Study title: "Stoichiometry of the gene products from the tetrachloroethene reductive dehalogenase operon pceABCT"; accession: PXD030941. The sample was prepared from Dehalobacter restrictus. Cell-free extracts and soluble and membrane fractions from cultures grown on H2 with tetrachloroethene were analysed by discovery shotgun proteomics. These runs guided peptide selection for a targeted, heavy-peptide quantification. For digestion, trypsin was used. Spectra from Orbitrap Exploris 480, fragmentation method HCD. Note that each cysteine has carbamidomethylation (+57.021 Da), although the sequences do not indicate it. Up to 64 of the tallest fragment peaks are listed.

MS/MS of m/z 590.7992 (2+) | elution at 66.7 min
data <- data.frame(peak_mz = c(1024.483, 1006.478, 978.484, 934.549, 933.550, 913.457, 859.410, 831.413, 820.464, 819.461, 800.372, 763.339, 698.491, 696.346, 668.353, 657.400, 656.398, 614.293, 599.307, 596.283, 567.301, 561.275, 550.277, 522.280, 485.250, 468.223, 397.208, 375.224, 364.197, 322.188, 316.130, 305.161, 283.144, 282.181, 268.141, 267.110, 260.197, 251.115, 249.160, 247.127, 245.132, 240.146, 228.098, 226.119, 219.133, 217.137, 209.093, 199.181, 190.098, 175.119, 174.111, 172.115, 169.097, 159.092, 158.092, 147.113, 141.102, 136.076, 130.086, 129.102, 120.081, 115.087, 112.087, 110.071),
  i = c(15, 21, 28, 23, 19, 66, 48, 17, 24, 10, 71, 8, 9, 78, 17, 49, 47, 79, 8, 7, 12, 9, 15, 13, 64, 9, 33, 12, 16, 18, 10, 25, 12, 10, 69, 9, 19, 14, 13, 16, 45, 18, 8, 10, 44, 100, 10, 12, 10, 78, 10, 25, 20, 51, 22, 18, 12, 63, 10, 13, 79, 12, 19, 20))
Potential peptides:
  [-17.0265]-QRLWEYFR 99%
Precursor error: +1.1 ppm | Share of listed intensity explained: 58% | Bond coverage: 6 of 7 | Organism: Dehalobacter restrictus | Neutral mass: 1179.584 Da | Residues whose order the peaks leave open: Q1-R2
Peak labels: 112.087: imm. R-NH3 | 120.081: imm. F | 136.076: imm. Y | 158.092: y1-NH3 | 159.092: imm. W | 175.119: y1 | 240.146: a2 | 251.115: b2-NH3 | 268.141: b2 | 305.161: y2-NH3 | 316.130: int. WE | 322.188: y2 | 364.197: b3-NH3 | 468.223: y3-NH3 | 485.250: y3 | 550.277: b4-NH3 | 567.301: b4 | 596.283: y4-H2O | 614.293: y4 | 668.353: a5 | 696.346: b5 | 800.372: y5 | 831.413: a6 | 859.410: b6 | 913.457: y6 | 978.484: a7 | 1006.478: b7